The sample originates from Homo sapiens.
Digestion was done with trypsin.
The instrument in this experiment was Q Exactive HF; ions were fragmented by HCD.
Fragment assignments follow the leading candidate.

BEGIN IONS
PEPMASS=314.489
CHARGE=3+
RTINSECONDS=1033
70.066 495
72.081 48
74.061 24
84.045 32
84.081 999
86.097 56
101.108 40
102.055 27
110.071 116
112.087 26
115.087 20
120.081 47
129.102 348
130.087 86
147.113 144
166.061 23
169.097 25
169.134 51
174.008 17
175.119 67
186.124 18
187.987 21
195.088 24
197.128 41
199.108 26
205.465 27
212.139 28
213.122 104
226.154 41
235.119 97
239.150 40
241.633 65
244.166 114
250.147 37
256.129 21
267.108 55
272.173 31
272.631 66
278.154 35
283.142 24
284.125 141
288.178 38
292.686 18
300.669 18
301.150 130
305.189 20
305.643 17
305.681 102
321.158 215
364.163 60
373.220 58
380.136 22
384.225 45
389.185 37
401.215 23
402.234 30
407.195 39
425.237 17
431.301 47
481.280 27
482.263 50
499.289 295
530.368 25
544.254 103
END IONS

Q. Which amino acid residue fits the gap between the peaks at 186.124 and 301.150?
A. The gap comes to 115.026. The residue that fits is aspartate (D), residue mass 115.027.

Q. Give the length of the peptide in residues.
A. Length: 8 residues.

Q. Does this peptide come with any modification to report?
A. None.

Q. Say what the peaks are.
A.
70.07	imm P
74.06	y1²⁺
84.05	imm E-H2O
84.08	imm K-NH3
101.11	a1
102.06	imm E
110.07	imm H
129.10	y1-H2O
130.09	y1-NH3
147.11	y1
169.10	b2-NH3
186.12	b2
272.63	y4²⁺
278.15	y2
283.14	b3-H2O
284.13	b3-NH3
301.15	b3
321.16	y5²⁺
364.16	internal PHE
389.19	y3-H2O
407.20	y3
544.25	y4

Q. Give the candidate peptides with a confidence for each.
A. KGDPHEMK
Certainty: 99%

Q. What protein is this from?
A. NADH dehydrogenase [ubiquinone] 1 alpha subcomplex subunit 10, mitochondrial (NDUFA10, O95299), residues 221 to 228.

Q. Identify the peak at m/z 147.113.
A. The annotation at m/z 147.113 is y1, which stands for the last residue (K), charge 1+.

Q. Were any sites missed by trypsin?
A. The count is 1, after K1.

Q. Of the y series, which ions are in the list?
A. y1, y2, y3, y4 and y5.